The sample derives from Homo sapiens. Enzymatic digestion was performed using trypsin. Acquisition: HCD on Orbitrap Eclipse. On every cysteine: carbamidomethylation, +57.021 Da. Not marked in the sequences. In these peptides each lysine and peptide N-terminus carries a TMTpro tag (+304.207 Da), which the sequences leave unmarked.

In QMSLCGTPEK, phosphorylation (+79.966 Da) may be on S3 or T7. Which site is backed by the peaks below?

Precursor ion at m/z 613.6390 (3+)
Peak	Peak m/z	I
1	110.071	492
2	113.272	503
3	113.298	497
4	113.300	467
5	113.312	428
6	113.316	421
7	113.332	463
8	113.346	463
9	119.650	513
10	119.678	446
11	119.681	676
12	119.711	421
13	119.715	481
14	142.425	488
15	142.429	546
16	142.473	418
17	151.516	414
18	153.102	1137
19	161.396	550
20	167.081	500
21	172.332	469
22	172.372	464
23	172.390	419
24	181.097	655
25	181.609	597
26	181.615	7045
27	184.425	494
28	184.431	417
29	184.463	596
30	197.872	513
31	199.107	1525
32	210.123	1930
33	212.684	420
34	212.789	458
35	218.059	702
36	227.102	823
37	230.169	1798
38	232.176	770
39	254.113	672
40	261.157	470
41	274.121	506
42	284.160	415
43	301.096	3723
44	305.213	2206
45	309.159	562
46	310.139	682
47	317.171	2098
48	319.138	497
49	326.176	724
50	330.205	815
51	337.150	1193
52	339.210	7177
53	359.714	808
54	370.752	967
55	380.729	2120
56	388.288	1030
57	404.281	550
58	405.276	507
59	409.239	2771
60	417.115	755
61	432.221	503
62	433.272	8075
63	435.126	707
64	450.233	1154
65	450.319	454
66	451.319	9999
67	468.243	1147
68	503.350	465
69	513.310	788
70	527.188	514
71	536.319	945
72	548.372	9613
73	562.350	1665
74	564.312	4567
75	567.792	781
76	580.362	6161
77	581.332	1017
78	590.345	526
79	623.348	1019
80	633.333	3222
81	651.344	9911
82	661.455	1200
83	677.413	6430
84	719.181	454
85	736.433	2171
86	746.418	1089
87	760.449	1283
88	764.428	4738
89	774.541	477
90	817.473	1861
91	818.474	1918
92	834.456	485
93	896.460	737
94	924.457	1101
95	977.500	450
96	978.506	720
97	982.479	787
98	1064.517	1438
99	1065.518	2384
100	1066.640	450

Modification at T7 explains b3 at 651.344, b4 at 764.428 and b5 at 924.457; modification at S3 does not. The site is T7, that is, QMSLCGT[Phospho]PEK.

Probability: 99%
Fragment ions:
* 451.319 = y1
* 580.362 = y2
* 677.413 = y3
* 339.210 = y3++
* 433.272 = b1
* 564.312 = b2
* 651.344 = b3
* 764.428 = b4
* 924.457 = b5
* 562.350 = y2-H2O
* 330.205 = y3-H2O++
* 760.449 = y4-H3PO4
* 380.729 = y4-H3PO4++
* 817.473 = y5-H3PO4
* 409.239 = y5-H3PO4++
* 977.500 = y6-H3PO4
* 633.333 = b3-H2O
* 746.418 = b4-H2O
* 1064.517 = b7-H3PO4
* 405.276 = a1
* 536.319 = a2
* 623.348 = a3
* 736.433 = a4
* 896.460 = a5
* 199.107 = PE-CO internal
* 218.059 = CG internal
* 227.102 = PE internal
* 274.121 = LC internal
* 305.213 = whole tag
* 818.474 = y5-H3PO4 isotope